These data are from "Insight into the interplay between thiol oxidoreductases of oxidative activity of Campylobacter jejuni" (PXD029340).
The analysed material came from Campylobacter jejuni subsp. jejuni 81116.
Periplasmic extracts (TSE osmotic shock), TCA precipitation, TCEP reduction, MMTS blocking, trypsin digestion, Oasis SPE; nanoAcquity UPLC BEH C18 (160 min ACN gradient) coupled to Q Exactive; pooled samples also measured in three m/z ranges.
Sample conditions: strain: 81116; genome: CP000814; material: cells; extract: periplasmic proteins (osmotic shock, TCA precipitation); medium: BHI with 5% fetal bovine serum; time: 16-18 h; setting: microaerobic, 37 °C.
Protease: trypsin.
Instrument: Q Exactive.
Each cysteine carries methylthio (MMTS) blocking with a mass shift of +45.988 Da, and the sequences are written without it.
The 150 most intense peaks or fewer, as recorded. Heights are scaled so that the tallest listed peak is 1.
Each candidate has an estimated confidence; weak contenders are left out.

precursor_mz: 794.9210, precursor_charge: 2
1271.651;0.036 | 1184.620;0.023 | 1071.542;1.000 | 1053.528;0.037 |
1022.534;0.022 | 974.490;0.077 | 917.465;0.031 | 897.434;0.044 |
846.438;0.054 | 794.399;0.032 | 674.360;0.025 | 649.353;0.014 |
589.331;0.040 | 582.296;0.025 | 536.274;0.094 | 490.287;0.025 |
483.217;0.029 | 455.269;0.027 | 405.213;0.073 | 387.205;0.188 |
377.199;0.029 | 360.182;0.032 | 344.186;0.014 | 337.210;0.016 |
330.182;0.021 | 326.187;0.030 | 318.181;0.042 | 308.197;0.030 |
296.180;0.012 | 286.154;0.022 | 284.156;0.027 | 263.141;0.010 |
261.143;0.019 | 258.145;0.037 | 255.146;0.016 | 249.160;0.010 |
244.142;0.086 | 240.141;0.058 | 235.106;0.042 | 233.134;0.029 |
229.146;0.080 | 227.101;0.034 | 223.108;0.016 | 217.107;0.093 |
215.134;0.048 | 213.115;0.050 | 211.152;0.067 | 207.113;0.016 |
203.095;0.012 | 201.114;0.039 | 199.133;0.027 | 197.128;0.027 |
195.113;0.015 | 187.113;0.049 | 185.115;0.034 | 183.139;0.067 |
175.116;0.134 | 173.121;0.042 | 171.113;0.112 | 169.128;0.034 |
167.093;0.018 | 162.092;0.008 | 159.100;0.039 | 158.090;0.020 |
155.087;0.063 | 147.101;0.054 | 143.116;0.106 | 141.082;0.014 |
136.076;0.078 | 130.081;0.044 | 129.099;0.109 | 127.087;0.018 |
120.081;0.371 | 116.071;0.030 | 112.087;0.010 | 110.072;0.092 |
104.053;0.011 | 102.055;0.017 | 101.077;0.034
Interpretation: GLFSIPGAGAEVLSDR - 99%
Molecular formula: C70H113N19O23
Mass error: +1.1 ppm
Share of listed intensity explained: 55%
Bond coverage: 9 of 15
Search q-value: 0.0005
Precursor neutral mass: 1587.827 Da
Fragment matches:
  175.116 y1
  589.331 y5
  846.438 y8
  917.465 y9
  974.490 y10
  1071.542 y11
  536.274 y11++
  1184.620 y12
  1271.651 y13
  171.113 b2
  318.181 b3
  405.213 b4
  158.090 y1-NH3
  1053.528 y11-H2O
  387.205 b4-H2O
  143.116 a2
  207.113 internal FS-CO
  235.106 internal FS
  483.217 internal PGAGAE
  102.055 immonium E
  112.087 immonium R-NH3
  120.081 immonium F